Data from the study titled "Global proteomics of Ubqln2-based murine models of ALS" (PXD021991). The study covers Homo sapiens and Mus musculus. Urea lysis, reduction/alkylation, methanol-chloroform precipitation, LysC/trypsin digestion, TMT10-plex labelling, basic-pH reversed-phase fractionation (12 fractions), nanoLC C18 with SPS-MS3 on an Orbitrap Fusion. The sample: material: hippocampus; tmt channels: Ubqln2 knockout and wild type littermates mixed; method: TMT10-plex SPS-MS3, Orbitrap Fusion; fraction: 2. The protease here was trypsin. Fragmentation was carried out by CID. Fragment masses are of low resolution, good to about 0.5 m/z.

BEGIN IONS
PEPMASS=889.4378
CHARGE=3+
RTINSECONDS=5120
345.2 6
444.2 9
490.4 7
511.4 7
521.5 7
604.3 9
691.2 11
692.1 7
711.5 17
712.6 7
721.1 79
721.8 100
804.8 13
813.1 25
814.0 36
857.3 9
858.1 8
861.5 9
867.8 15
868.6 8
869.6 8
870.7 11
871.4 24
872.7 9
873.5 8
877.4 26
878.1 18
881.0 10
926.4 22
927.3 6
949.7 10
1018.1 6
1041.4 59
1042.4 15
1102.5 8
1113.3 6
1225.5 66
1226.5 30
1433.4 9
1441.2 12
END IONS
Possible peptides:
1. [+229.1629]-APISLSQDPSPPLN[-17.0265]GSTTSC[+57.0215]GPDR, 35%
Observed mass: 2665.292 Da
Peak labels: 721.8: y14 2+; 1225.5: b10; 1041.4: b8; 1226.5: b10 iso1; 813.1: y16 2+; 926.4: b7; 711.5: b5; 1042.4: b8 iso1; 804.8: y16-NH3 2+ or y16-H2O 2+; 870.7: y17 2+; 691.2: y6; 604.3: y5; 444.2: y4; 712.6: b5 iso1; 511.4: b3; 927.3: b7 iso1